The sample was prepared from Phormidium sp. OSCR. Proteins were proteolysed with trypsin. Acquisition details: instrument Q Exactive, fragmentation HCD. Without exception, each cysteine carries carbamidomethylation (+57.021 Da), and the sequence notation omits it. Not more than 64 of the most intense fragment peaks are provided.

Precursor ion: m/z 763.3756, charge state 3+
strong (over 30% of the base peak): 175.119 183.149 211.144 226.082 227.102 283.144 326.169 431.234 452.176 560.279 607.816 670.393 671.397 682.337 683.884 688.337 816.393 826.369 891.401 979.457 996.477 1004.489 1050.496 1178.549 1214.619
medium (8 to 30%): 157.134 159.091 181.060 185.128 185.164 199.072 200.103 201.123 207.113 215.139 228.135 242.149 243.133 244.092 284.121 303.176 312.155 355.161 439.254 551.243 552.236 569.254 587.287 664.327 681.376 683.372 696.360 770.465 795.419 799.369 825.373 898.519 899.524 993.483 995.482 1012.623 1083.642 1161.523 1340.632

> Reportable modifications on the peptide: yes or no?
No reportable modification.

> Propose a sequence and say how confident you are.
ENPEVILESVQAYQQEQQR (0.99)

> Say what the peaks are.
{"y1": 175.119, "y2": 303.176, "y3": 431.234, "y4": 560.279, "y5": 688.337, "y6": 816.393, "y7": 979.457, "y8": 1050.496, "y9": 1178.549, "b2": 244.092, "b5": 569.254, "b6": 682.337, "b7": 795.419, "y6-NH3": 799.369, "y9-NH3": 1161.523, "b2-H2O": 226.082, "b4-H2O": 452.176, "b5-H2O": 551.243, "b6-H2O": 664.327, "b9-H2O": 993.483, "internal QA": 200.103, "internal LE-CO": 215.139, "internal PE": 227.102, "internal VQ": 228.135, "internal LE": 243.133, "internal PEV": 326.169, "internal PEVI": 439.254, "internal PEVILE": 681.376}

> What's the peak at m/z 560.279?
m/z 560.279, ion y4, the last 4 residues (EQQR), charge 1+.

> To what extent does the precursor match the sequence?
The mass error is -1.3 ppm, as the calculated m/z is 763.3766.

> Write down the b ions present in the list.
b2, b5, b6 and b7.